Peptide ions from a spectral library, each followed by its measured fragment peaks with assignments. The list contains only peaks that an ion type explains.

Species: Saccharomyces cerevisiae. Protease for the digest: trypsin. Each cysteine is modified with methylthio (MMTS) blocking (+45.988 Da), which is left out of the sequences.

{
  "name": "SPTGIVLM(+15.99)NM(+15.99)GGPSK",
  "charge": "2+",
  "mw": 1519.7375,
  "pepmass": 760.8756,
  "mz": [129.103, 130.087, 147.114, 157.098, 185.093, 268.128, 325.151, 343.162, 428.253, 438.236, 445.244, 456.249, 555.316, 706.323, 717.361, 752.372, 789.360, 853.361, 902.444, 966.444, 1001.511, 1065.515, 1171.619, 1235.629],
  "RelativeIntensity": [46, 20, 55, 49, 48, 18, 22, 59, 52, 21, 22, 61, 26, 32, 18, 21, 38, 42, 77, 74, 100, 79, 35, 24],
  "annotation": ["y1-18", "y1-17", "y1", "a2", "b2", "b3-18", "b4-18", "b4", "a5", "b5-18", "y5", "b5", "b6", "y7", "y14^2", "prec-17^2", "y8-64", "y8", "y9-64", "y9", "y10-64", "y10", "y12-64", "y12"]
}
P(correct): 99%

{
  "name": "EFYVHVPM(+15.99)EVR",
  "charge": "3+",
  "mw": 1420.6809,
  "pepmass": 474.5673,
  "mz": [102.056, 110.072, 120.081, 136.076, 158.094, 175.120, 249.125, 274.190, 324.164, 336.204, 400.200, 403.233, 410.231, 442.228, 491.763, 499.269, 550.270, 573.298, 583.322, 647.322, 658.301, 682.388, 746.391, 819.457],
  "RelativeIntensity": [8, 38, 65, 100, 6, 26, 17, 13, 12, 13, 26, 6, 9, 20, 8, 8, 6, 6, 51, 74, 6, 14, 22, 8],
  "annotation": ["a1", "immonium H", "immonium F", "immonium Y", "y1-17", "y1", "a2", "y2", "y5^2", "int(VHV)", "int(YVH)", "y3", "y7-64^2", "y7^2", "y8^2", "int(YVHV)", "y4", "y9^2", "y5-64", "y5", "b5-18", "y6-64", "y6", "y7-64"]
}
P(correct): 99%

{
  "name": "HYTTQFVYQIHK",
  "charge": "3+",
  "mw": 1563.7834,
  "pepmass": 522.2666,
  "mz": [101.071, 110.072, 120.081, 129.103, 130.087, 136.076, 147.113, 266.163, 284.174, 301.129, 485.216, 508.283, 631.283, 688.386, 778.367, 787.449],
  "RelativeIntensity": [29, 80, 100, 62, 16, 74, 37, 16, 28, 27, 17, 13, 41, 53, 31, 17],
  "annotation": ["immonium Q", "immonium H", "immonium F", "y1-18", "y1-17", "immonium Y", "y1", "y2-18", "y2", "b2", "b4-18", "y4-17", "b5", "y5", "b6", "y6"]
}
P(correct): 99%